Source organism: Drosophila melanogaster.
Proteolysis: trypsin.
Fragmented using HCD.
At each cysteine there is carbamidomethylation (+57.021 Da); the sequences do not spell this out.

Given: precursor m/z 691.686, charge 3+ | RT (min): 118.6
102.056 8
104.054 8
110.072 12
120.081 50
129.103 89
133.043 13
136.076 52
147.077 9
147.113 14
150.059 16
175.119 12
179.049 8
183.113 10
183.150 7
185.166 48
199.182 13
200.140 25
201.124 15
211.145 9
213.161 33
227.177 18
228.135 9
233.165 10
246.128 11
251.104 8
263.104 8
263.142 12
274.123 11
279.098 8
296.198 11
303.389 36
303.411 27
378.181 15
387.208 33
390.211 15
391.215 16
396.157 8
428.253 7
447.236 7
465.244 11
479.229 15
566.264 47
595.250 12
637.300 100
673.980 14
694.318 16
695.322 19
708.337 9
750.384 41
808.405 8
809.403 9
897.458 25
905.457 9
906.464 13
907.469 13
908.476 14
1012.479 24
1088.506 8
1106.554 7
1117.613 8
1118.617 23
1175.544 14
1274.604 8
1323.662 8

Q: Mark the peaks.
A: imm E (102.056); imm F (120.081); y1-H2O (129.103); imm C(cam) (133.043); imm Y (136.076); y1 (147.113); b2-NH3 (183.113); b2 (200.140); y2-NH3 (201.124); LN internal (228.135); YD-CO internal (251.104); DF internal (263.104); VY internal (263.142); YD internal (279.098); y3 (378.181); b7-H2O 2+ (391.215); b4 (428.253); y4 (479.229); y5 (566.264); y6 (637.300); y7 (750.384); y8 (897.458); y9 (1012.479); y10 (1175.544); y11 (1274.604); b11 (1323.662)

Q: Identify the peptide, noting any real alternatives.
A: AKDLNKEVYDFLASTCAK (0.99)